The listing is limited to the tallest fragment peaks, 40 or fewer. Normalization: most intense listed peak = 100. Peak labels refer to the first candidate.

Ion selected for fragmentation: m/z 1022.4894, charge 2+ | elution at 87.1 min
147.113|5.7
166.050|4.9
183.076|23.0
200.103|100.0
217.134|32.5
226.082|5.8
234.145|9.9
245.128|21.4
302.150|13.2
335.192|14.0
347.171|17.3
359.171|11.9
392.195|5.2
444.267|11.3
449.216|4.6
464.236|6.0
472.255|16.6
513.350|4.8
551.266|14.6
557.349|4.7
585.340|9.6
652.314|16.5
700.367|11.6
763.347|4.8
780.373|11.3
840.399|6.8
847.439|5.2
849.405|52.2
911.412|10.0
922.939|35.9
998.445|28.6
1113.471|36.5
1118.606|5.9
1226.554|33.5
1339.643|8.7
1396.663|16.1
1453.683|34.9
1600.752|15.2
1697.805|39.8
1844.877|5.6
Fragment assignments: y1 (147.113), b2-17 (183.076), b2 (200.103), internal FP-28 (217.134), y2 (234.145), internal FP (245.128), internal PFG (302.150), y3 (335.192), b3 (347.171), internal PFGG (359.171), internal FPF (392.195), internal FPFG (449.216), y4 (464.236), internal PFGGL (472.255), y5 (551.266), internal PFGGLL (585.340), y6 (652.314), y7-17 (763.347), y7 (780.373), y16-18^2+ (840.399), y16^2+ (849.405), y8 (911.412), y17^2+ (922.939), y9 (998.445), y10 (1113.471), y11 (1226.554), y12 (1339.643), y13 (1396.663), y14 (1453.683), y15 (1600.752), y16 (1697.805), y17 (1844.877)
Peptide: AQFPFGGLLDSMQTSETSK (confidence 99%)
Theoretical neutral mass: 2042.9619 Da
Share of listed intensity explained: 92%
Backbone bonds with an ion: 17 of 18
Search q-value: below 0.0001
From protein: Sal-like protein 3 (Sall3, Q62255)
Order not fixed by the main ion series: A1-Q2

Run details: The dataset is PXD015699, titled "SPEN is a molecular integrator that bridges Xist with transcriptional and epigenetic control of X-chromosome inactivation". Source organism: Mus musculus. Protease: trypsin. Instrument used: Q Exactive HF-X. Fragmentation used: HCD.